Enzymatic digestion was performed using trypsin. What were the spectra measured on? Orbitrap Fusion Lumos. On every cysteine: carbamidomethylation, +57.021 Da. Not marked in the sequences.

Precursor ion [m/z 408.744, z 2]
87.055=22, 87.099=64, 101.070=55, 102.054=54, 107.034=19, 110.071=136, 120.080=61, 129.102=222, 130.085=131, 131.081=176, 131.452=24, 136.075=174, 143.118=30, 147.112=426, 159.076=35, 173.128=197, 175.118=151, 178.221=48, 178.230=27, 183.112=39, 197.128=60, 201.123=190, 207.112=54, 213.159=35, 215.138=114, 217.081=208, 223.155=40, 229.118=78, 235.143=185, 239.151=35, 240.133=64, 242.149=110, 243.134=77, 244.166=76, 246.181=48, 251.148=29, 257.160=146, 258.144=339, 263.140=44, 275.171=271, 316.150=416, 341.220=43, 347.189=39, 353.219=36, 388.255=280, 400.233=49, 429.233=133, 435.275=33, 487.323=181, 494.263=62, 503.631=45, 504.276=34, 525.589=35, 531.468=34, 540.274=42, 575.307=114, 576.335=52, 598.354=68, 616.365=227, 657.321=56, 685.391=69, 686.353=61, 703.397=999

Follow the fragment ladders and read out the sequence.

For the precursor at m/z 408.744 in charge state 2+, the neutral mass is 815.473 Da.

With water plus a proton (19.018) as the starting point, the y ladder from the C-terminus reads:
y1 147.112: +128.094 = K
y2 275.171: +128.059 = Q
y3 388.255: +113.084 = L/I
y4 487.323: +99.068 = V
y5 616.365: +129.042 = E
y6 703.397: +87.032 = S
Interval from the last y ion to the full peptide (MH+): 113.08 = L/I

From the N-terminus, the b series, with one proton (1.007) as its origin:
b2 201.123: +200.116 = a gap that fits L/I + S, or T + V (order open)
b4 429.233: +228.110 = a gap that fits D + L/I, or E + V, or M + P (order open)
Going from the last b ion to the whole peptide (MH+ minus water): 369.24 = a gap, not read here

The peptide that matches is ISEVLQK, with a calculated mass of 815.475 Da. Caveat: nothing in these steps tells L from I.

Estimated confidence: 99%
Fragment annotation: 703.397 is y6 | 147.112 is y1 | 316.150 is int(SEV) | 258.144 is y2-NH3 | 388.255 is y3 | 275.171 is y2 | 616.365 is y5 | 129.102 is y1-H2O | 217.081 is int(SE) | 173.128 is a2 | 201.123 is b2 | 487.323 is y4 | 257.160 is y2-H2O | 429.233 is b4 | 130.085 is y1-NH3 | 242.149 is int(LQ) | 229.118 is int(EV) | 244.166 is y4²⁺ | 685.391 is y6-H2O | 598.354 is y5-H2O | 101.070 is Q immonium | 102.054 is E immonium | 400.233 is parent-NH3²⁺ | 341.220 is int(VLQ) | 183.112 is b2-H2O | 213.159 is int(VL)